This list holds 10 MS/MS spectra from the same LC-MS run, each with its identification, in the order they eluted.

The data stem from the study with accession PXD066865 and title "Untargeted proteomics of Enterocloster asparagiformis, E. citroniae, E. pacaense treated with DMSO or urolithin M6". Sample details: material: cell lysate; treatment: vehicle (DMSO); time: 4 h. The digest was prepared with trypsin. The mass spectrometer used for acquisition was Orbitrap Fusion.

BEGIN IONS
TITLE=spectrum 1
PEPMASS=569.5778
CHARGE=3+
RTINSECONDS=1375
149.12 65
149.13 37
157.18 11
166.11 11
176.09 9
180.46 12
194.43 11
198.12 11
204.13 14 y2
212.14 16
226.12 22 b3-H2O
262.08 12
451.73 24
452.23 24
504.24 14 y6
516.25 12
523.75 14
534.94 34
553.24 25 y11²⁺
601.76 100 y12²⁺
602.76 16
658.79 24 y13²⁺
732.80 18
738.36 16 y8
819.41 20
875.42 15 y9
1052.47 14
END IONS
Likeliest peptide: GSVM(+15.99)NPN(+0.98)DHPHGGGEGK
Chance of being right: 85%
Could also be: none
Precursor mass error: +0.1 ppm; Explained intensity: 38%

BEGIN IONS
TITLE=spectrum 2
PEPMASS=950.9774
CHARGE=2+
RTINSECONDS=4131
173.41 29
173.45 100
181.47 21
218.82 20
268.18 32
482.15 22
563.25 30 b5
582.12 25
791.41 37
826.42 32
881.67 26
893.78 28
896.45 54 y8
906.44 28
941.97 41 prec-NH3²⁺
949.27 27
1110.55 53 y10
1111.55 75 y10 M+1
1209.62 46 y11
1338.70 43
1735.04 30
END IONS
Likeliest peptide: SFEQAKVDVAYSNTNVK isolated at M+1
Chance of being right: 90%
Could also be: none
Explained intensity: 37%; Taxon: Enterocloster hominis

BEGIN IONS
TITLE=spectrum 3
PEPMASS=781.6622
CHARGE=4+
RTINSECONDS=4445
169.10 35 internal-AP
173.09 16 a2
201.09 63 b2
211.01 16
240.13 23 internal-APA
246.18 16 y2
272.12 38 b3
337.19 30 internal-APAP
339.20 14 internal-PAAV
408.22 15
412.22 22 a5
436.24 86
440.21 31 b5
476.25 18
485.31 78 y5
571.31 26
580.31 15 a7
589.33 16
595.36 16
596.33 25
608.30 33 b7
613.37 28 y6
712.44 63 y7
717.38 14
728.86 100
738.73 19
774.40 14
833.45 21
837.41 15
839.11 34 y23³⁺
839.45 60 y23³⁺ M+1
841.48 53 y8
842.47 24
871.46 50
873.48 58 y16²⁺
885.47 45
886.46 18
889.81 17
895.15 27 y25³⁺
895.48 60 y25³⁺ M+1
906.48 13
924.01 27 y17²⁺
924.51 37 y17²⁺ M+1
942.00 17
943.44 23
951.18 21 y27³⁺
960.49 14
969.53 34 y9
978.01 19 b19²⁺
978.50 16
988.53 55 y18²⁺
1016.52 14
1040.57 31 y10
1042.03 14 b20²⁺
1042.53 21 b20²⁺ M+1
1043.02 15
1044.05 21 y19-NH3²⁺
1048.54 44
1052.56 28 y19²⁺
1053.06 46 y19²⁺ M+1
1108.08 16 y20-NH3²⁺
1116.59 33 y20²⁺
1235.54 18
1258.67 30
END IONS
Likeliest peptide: AEAPAPAPSVQQETPRPQVQAQEVQPAAVK isolated at M+1
Chance of being right: 99%
Could also be: none
Explained intensity: 61%; Taxon: Enterocloster citroniae

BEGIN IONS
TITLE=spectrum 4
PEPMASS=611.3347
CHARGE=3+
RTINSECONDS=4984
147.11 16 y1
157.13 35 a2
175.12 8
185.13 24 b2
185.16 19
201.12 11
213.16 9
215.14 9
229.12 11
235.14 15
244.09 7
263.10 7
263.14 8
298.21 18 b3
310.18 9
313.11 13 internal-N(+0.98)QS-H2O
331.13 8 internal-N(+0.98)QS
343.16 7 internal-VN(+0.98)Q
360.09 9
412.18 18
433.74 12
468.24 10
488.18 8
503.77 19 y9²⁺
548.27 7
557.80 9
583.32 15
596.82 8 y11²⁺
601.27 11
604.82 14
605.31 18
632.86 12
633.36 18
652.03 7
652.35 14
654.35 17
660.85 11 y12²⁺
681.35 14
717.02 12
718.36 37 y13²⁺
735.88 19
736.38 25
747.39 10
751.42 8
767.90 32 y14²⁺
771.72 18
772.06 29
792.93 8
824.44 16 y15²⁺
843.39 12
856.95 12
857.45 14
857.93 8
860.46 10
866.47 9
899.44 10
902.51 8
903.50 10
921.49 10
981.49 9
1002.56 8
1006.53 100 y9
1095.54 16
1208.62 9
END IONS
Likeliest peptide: AIIVN(+0.98)QSVPGTTEAFRK
Chance of being right: 98%
Could also be: none
Precursor mass error: -0.9 ppm; Explained intensity: 37%

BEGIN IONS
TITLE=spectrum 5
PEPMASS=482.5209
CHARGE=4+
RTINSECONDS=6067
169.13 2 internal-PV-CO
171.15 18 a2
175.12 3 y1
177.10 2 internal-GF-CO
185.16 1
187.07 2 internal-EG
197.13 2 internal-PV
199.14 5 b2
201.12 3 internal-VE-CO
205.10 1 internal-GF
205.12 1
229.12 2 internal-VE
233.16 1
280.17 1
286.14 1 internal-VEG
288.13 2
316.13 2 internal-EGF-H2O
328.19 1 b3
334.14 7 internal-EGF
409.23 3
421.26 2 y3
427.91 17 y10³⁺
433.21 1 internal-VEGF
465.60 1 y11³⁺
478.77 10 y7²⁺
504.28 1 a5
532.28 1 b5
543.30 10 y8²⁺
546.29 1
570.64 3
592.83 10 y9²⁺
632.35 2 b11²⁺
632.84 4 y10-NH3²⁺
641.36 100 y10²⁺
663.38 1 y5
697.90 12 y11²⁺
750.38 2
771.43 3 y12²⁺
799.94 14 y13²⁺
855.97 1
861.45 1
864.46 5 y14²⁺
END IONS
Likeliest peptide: VVEGFLPVEHRIEFVR isolated at M+1
Chance of being right: 99%
Could also be: none
Explained intensity: 93%; Taxon: Enterocloster citroniae

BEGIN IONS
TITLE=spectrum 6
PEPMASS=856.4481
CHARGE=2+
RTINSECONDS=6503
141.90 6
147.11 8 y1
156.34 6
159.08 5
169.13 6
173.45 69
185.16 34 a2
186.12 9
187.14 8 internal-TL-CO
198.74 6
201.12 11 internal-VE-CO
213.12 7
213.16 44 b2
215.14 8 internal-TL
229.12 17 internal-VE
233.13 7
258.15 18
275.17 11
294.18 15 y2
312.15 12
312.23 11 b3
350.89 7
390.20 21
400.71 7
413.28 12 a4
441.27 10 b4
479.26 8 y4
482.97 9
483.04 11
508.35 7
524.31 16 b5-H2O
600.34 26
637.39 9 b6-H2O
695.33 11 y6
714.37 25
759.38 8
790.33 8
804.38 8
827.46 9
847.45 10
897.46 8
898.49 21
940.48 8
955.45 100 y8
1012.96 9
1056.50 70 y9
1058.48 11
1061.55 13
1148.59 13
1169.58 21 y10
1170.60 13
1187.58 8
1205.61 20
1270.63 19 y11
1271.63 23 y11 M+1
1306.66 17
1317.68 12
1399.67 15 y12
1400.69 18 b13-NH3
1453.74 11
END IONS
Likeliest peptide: LVVETLTPYESNAFK isolated at M+1
Chance of being right: 90%
Could also be: none
Explained intensity: 50%; Taxon: [Clostridium] asparagiforme

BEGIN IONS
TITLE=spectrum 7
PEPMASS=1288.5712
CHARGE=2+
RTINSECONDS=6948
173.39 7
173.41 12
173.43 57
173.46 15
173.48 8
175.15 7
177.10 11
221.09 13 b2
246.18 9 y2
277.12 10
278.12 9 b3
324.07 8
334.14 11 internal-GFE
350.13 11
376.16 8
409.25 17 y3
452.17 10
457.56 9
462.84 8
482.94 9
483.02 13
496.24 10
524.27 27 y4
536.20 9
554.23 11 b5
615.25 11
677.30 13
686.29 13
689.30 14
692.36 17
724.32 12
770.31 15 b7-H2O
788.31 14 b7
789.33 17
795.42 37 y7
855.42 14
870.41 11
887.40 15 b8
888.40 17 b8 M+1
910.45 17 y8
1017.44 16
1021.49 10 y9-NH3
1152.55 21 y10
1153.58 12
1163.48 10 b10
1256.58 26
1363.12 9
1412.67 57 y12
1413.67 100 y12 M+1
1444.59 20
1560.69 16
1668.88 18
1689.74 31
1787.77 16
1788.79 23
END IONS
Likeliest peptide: GYGFEYAVEM(+15.99)PYNQDGTIDYVK isolated at M+1
Chance of being right: 90%
Could also be: GYGFEYAVEM(+15.99)PYN(+0.98)QDGTIDYVK (5%)
Explained intensity: 44%; Taxon: Enterocloster citroniae

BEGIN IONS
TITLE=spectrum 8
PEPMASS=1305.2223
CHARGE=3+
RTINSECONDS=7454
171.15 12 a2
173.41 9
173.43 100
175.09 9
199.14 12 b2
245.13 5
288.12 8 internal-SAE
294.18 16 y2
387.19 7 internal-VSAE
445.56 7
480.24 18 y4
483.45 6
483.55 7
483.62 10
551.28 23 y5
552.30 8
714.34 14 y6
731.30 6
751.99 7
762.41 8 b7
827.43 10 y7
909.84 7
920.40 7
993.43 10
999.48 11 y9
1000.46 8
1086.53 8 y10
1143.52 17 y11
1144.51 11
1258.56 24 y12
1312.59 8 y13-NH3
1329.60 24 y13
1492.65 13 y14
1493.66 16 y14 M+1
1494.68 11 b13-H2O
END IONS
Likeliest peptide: VVSAEYLNDDKYDDDEEAWYYADGSGN(+0.98)LYAGEFK isolated at M+1
Chance of being right: 90%
Could also be: none
Explained intensity: 54%; Taxon: Enterocloster citroniae

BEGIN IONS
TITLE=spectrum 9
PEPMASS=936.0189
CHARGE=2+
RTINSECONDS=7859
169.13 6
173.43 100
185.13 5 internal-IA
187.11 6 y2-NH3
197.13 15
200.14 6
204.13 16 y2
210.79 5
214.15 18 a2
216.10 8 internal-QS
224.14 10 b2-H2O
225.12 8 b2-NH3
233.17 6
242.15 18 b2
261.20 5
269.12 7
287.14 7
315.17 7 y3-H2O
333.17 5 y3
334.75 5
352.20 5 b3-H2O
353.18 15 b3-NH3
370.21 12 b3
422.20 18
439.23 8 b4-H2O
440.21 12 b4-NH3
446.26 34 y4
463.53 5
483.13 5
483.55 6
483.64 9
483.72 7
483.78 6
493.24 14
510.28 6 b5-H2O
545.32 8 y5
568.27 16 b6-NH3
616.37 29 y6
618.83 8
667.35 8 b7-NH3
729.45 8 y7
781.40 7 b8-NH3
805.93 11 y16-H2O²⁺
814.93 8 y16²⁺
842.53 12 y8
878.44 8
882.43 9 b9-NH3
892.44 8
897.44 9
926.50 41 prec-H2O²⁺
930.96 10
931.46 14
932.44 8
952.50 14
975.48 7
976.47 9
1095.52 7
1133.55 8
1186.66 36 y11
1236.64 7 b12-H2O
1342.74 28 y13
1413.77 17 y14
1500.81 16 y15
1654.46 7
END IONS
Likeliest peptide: QLQSAGVNTELIAVLEGK isolated at M+1
Chance of being right: 99%
Could also be: none
Explained intensity: 57%; Taxon: Enterocloster citroniae

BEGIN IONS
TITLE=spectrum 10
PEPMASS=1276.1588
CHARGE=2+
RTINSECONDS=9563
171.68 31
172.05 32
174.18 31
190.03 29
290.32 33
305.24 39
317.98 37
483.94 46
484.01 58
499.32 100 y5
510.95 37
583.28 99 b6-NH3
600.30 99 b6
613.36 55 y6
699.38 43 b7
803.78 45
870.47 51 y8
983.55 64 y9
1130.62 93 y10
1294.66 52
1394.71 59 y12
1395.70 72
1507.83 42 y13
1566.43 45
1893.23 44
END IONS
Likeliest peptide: SAVDNIVSEQLTYFLEQNPAIAK isolated at M+1
Chance of being right: 90%
Could also be: none
Explained intensity: 53%; Taxon: Enterocloster hominis